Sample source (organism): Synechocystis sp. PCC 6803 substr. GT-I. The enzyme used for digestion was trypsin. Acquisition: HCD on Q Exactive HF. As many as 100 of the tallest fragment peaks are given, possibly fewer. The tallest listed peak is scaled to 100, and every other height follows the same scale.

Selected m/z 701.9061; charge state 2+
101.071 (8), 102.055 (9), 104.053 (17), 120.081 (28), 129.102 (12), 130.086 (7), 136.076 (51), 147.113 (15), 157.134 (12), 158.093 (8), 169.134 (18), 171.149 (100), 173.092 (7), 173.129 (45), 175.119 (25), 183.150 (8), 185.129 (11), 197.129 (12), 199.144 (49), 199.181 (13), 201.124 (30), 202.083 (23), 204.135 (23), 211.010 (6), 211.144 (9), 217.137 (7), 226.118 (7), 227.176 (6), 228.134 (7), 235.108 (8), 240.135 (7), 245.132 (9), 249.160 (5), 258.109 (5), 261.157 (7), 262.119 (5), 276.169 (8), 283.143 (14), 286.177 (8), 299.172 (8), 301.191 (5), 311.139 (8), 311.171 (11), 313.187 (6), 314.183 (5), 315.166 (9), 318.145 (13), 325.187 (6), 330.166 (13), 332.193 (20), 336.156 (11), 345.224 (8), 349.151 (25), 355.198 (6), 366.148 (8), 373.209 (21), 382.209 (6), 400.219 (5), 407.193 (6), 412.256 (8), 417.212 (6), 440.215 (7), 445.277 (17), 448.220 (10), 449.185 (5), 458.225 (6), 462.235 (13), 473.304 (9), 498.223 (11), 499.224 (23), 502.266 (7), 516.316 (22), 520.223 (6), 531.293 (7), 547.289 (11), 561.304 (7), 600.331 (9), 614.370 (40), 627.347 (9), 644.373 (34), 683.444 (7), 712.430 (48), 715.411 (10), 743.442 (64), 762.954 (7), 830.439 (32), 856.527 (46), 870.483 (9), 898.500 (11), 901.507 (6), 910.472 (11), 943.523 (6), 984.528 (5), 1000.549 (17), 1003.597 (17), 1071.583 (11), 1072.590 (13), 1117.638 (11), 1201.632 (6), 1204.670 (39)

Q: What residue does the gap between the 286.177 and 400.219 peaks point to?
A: Difference 114.042, in line with asparagine (N) (residue mass 114.043).

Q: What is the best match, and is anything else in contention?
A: VVSNFIVQALQGK (high, 99%)

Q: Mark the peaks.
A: 101.07 is immonium Q; 120.08 is immonium F; 129.10 is y1-H2O; 130.09 is y1-NH3; 147.11 is y1; 171.15 is a2; 199.14 is b2; 204.14 is y2; 286.18 is b3; 299.17 is int. VQA; 313.19 is int. QAL; 314.18 is y3-H2O; 315.17 is y3-NH3; 332.19 is y3; 349.15 is int. SNF; 382.21 is b4-H2O; 400.22 is b4; 412.26 is int. IVQA; 445.28 is y4; 448.22 is int. VSNF; 462.24 is int. SNFI; 516.32 is y5; 547.29 is b5; 627.35 is y6-NH3; 644.37 is y6; 743.44 is y7; 856.53 is y8; 1003.60 is y9; 1117.64 is y10; 1204.67 is y11